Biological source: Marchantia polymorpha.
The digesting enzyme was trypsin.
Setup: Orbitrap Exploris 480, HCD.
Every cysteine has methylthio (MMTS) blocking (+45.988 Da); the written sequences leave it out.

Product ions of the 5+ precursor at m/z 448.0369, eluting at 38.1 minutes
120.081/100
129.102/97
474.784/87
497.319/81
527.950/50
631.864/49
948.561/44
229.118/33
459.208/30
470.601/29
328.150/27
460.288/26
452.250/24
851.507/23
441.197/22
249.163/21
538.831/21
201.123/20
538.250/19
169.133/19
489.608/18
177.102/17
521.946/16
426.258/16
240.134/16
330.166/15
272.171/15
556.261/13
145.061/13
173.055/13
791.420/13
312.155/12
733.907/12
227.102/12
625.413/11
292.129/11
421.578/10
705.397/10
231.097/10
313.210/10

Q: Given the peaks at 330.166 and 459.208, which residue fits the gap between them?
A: Gap of 129.042 observed, consistent with residue mass 129.043 for glutamate (E).

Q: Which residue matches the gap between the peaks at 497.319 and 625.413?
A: A gap of 128.094 fits lysine (K), residue mass 128.095.

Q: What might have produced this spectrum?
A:
#1 VETEPVN(+0.98)GFGEKPPEKPKPR [99%]

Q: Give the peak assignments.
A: immonium F (120.08) | int(N(+0.98)G-28) (145.06) | int(N(+0.98)G) (173.06) | a(2) (201.12) | int(EP) (227.10) | b(2) (229.12) | int(ET) (231.10) | y(4)^2+ (249.16) | y(2) (272.17) | b(3)-18 (312.16) | y(5)^2+ (313.21) | int(TEP) (328.15) | b(3) (330.17) | y(11)^3+ (421.58) | y(7)^2+ (426.26) | b(4)-18 (441.20) | int(EKPP) (452.25) | b(4) (459.21) | y(12)^3+ (470.60) | y(8)^2+ (474.78) | y(13)^3+ (489.61) | y(4) (497.32) | y(14)^3+ (527.95) | b(5)-18 (538.25) | y(9)^2+ (538.83) | b(5) (556.26) | y(5) (625.41) | y(11)^2+ (631.86) | y(12)^2+ (705.40) | y(13)^2+ (733.91) | y(14)^2+ (791.42) | y(7) (851.51) | y(8) (948.56)

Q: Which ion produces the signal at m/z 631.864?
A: That's y(11)^2+ at m/z 631.864, in other words the last 11 residues (GEKPPEKPKPR), charge 2+.